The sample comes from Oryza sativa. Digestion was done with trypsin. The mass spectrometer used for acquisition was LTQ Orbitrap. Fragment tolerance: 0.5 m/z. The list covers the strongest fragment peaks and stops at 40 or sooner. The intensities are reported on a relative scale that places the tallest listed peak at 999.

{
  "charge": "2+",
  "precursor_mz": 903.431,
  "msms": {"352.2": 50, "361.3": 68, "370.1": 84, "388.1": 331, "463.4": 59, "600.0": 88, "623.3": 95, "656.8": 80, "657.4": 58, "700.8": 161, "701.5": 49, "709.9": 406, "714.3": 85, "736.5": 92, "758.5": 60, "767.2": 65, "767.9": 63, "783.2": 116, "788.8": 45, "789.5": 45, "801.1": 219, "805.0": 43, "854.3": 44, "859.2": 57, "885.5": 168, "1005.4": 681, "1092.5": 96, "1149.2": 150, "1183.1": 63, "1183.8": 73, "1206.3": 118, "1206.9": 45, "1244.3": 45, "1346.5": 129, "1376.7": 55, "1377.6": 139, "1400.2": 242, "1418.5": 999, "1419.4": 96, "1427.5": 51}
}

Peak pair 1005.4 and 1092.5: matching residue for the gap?
With a residue mass of 87.0, serine (S) matches the gap of 87.1.

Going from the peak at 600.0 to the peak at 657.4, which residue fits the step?
A difference of 57.4 is observed; it matches glycine (G), residue mass 57.0.

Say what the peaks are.
1418.5 y14, 1005.4 y9, 709.9 y14(2+), 388.1 b5, 801.1 b10, 700.8 y14-H2O(2+), 1346.5 b15, 1206.3 y12, 783.2 b10-H2O, 1419.4 y14 isotope, 1092.5 y10, 623.3 y5, 736.5 y6, 600.0 b7, 714.3 b9, 370.1 b5-H2O, 361.3 y3, 767.2 y15(2+), 758.5 y15-H2O(2+), 657.4 b8, 1427.5 b16-H2O

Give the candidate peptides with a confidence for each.
SGGADPDGGSPGDLYVTLK (prob. 99%)

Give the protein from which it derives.
Os06g0116800 protein (Os06g0116800, Q5VRK6), residues 310 to 328.

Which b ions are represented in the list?
b5, b7, b8, b9, b10 and b15.

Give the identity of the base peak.
The peak at m/z 1418.5 is y14: the last 14 residues (PDGGSPGDLYVTLK), charge 1+.